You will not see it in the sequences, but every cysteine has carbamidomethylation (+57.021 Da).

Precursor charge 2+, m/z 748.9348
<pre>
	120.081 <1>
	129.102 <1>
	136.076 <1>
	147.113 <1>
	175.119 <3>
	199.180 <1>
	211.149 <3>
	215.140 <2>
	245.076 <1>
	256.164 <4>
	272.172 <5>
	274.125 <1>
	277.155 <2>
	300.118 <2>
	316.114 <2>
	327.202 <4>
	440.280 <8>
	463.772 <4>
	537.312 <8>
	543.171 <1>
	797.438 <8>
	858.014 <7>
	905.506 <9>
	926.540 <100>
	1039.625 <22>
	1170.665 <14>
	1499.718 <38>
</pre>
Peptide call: AALAMLPQQSVVLR (prob. 90%)
PTMs: none | Theoretical neutral mass: 1495.8545 Da | Mass error: +0.4 ppm | Bonds covered: 5 of 13 | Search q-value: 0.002 | Protein: Translation initiation factor IF-2, chloroplastic (CHLRE_07g341850v5, A0A2K3DKN2) | Location: 765-778 | Organism: Chlamydomonas reinhardtii | Precursor neutral mass: 1495.855 Da | Stretches of unproven order: A1-L3, P7-L13
Annotated peaks:
<pre>
	120.081 <1> (n/a)
	129.102 <1> (n/a)
	136.076 <1> (n/a)
	147.113 <1> (n/a)
	175.119 <3> (y1)
	199.180 <1> (n/a)
	211.149 <3> (n/a)
	215.140 <2> (n/a)
	245.076 <1> (n/a)
	256.164 <4> (b3)
	272.172 <5> (n/a)
	274.125 <1> (n/a)
	277.155 <2> (n/a)
	300.118 <2> (n/a)
	316.114 <2> (n/a)
	327.202 <4> (b4)
	440.280 <8> (n/a)
	463.772 <4> (y8(2+))
	537.312 <8> (n/a)
	543.171 <1> (n/a)
	797.438 <8> (n/a)
	858.014 <7> (n/a)
	905.506 <9> (n/a)
	926.540 <100> (y8)
	1039.625 <22> (y9)
	1170.665 <14> (y10)
	1499.718 <38> (n/a)
</pre>

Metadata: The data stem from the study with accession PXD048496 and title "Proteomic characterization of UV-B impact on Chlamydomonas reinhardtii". Sample organism: Chlamydomonas reinhardtii. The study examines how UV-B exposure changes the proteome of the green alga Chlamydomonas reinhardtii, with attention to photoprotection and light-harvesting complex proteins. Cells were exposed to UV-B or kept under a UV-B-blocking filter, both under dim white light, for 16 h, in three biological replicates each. The sample: material: cells, membrane-enriched pellet; treatment: UV-B; time: 16 h; medium: High Salt Medium. Digestion: trypsin. The spectra were recorded on Q Exactive HF.